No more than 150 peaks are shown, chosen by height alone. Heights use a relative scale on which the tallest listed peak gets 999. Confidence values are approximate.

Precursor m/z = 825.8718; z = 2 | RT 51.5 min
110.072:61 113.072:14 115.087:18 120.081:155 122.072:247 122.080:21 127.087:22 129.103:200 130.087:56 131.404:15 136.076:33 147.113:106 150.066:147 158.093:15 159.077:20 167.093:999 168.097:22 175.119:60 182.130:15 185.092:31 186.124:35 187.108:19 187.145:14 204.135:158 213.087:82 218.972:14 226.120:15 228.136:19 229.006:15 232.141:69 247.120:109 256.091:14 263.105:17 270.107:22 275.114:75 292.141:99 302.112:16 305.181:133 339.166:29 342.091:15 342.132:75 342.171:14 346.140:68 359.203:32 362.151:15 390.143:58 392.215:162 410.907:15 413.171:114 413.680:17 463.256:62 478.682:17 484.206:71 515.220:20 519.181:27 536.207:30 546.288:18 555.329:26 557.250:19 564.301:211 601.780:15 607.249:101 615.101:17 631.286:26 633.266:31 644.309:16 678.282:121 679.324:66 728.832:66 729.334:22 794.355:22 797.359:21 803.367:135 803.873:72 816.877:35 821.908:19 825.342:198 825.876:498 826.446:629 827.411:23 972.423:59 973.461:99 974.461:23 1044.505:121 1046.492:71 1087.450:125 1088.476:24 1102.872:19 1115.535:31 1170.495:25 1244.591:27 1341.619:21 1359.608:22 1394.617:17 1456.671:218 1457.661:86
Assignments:
* 147.113 = y1 +K
* 204.135 = y2 +G
* 305.181 = y3 +T
* 392.215 = y4 +S
* 463.256 = y5 +A
* 564.301 = y6 +T
* 679.324 = y7 +D
* 973.461 = y9 +FF
* 1044.505 = y10 +A
* 1115.535 = y11 +A
* 1244.591 = y12 +E
* 1359.608 = y13 +D
* 1456.671 = y14 +P
* 728.832 = y14(2+)
* 292.141 = b2 +[+57.0215]-HP
* 536.207 = b4 +DE
* 607.249 = b5 +A
* 678.282 = b6 +A
* 972.423 = b8 +FF
* 1087.450 = b9 +D
* 129.103 = y1-H2O
* 130.087 = y1-NH3
* 186.124 = y2-H2O
* 187.108 = y2-NH3
* 546.288 = y6-H2O
* 1341.619 = y13-H2O
* 1170.495 = b10-H2O
* 167.093 = a1
* 816.877 = parent-H2O(2+)
* 825.876 = parent(2+)
* 159.077 = AS internal
* 185.092 = PD-CO internal
* 213.087 = PD internal
* 263.105 = FD internal
* 342.132 = PDE internal
* 484.206 = PDEAA internal
* 110.072 = H immonium
* 120.081 = F immonium
* 168.097 = a1 M+1
* 729.334 = y14(2+) M+1
* 974.461 = y9 M+1
Leading candidate: [+57.0215]-HPDEAAFFDTASTGK, 45%; or H[+57.0215]PDEAAFFDTASTGK, 40%
The fragments leave the site open.
From protein: Fibrinogen alpha chain (FGA, P02671)
Taxon: Homo sapiens
Neutral mass: 1649.729 Da

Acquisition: Derived from Homo sapiens. Sample conditions: material: brain tumor tissue; clinical group: meningioma. Peptides were generated by digestion with trypsin. These are HCD spectra acquired on Q Exactive.